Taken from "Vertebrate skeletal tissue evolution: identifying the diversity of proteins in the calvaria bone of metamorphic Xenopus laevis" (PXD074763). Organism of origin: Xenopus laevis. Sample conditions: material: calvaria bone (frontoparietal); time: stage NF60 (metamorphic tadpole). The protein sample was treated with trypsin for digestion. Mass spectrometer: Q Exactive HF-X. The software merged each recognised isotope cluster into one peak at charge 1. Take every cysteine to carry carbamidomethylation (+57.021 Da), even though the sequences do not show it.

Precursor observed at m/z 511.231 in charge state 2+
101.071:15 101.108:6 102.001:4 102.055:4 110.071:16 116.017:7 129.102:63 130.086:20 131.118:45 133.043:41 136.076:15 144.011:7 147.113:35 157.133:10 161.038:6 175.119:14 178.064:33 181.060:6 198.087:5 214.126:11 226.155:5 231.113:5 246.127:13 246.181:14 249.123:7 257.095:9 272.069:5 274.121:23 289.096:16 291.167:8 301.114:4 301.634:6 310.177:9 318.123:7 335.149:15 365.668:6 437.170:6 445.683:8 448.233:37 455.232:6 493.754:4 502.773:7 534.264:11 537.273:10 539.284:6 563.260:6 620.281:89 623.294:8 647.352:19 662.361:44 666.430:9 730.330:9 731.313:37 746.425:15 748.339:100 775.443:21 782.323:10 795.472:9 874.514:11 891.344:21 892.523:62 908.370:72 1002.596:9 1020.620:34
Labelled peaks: y1 +R = 175.12; y2 +C = 335.15; y3 +I = 448.23; y4 +D = 563.26; y5 +G = 620.28; y6 +Q = 748.34; y7 +C = 908.37; b2 +IC = 274.12; y2-NH3 = 318.12; y6-H2O = 730.33; y6-NH3 = 731.31; y6-H2O^2 = 365.67; y7-NH3 = 891.34; y7-H2O^2 = 445.68; a2 = 246.13; internal QGD = 301.11; immonium Q = 101.07; immonium C(cam) = 133.04
Sequences that fit:
- ICQGDICR (confident, 98%)
Mods: only the fixed ones
Theoretical neutral mass: 1020.4481 Da
Share of listed intensity explained: 43%
Backbone bonds with an ion: 7 of 7
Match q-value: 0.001
Order taken from the database: none